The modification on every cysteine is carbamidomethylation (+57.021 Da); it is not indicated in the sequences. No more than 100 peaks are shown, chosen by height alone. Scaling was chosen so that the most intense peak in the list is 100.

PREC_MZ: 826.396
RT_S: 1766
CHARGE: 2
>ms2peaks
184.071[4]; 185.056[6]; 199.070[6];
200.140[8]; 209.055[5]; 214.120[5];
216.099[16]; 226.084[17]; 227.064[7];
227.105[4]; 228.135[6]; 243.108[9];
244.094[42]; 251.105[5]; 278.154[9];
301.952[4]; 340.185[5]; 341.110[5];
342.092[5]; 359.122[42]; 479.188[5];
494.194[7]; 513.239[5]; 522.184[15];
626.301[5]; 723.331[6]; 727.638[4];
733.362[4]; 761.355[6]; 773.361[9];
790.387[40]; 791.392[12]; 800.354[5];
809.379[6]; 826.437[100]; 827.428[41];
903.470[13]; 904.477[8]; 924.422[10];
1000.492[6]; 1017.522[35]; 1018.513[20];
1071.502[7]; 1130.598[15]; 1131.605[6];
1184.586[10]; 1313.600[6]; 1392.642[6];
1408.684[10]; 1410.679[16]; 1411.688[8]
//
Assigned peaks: y2 (278.154), y6 (733.362), y7 (790.387), y8 (903.470), y9 (1017.522), y10 (1130.598), y12 (1408.684), b2 (244.094), b3 (359.122), b4 (522.184), y7-17 (773.361), y9-17 (1000.492), b2-18 (226.084), b2-17 (227.064), b3-18 (341.110), b3-17 (342.092), a2 (216.099), internal IN-28 (200.140), internal IN (228.135), y7 isotope (791.392), y8 isotope (904.477), y10 isotope (1131.605)
Plausible peptides:
1. NEDYINIGNNNLMK [99%]
PTMs: none
Chemical formula: C69H110N20O25S
Theoretical neutral mass: 1650.7672 Da
Explained intensity: 51%
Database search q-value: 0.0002
Precursor neutral mass: 1650.777 Da
Order not fixed by the main ion series: N1-E2, N9-L12, M13-K14

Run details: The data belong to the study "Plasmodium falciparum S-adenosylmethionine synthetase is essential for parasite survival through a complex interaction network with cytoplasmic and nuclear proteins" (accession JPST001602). Conditions of this sample: organism: Plasmodium falciparum; strain: NF54; extract: streptavidin pull-down of biotinylated proteins; method: nanoLC-MS/MS Orbitrap Exploris 480 DDA positive mode. Digest: trypsin. The method of fragmentation was HCD.